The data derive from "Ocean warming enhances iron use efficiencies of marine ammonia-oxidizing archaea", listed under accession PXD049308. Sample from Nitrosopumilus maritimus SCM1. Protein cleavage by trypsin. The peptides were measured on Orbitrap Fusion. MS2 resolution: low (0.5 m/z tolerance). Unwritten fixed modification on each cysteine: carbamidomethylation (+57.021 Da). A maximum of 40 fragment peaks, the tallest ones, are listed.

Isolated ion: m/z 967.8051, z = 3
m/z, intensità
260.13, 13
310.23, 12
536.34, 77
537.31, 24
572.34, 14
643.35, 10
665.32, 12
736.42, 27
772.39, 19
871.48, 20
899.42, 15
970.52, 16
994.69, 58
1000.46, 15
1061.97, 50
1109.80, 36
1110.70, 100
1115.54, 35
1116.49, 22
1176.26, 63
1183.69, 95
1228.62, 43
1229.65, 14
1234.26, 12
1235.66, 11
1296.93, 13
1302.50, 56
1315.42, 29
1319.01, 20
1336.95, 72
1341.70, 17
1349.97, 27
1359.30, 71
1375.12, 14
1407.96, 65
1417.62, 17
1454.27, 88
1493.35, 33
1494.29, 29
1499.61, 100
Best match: MQAQLAEVVSNFNQLIDTYAEPEYK
Confidence in the match: 0.99
Modified residues: none
Molecular formula: C129H197N31O43S
Precursor error: +1.1 ppm
Share of listed intensity explained: 35%
Cleavages seen: 15 of 24
Neutral mass: 2900.393 Da
Peak labels:
1183.69 → b21^2
536.34 → y4
1228.62 → y10
1115.54 → y9
736.42 → y6
537.31 → y4 iso1
1116.49 → y9 iso1
871.48 → b8
772.39 → b7
1341.70 → y11
970.52 → b9
1000.46 → y8
899.42 → y7
572.34 → b5
1229.65 → y10 iso1
1296.93 → b23^2
260.13 → b2
665.32 → y5
310.23 → y2
643.35 → b6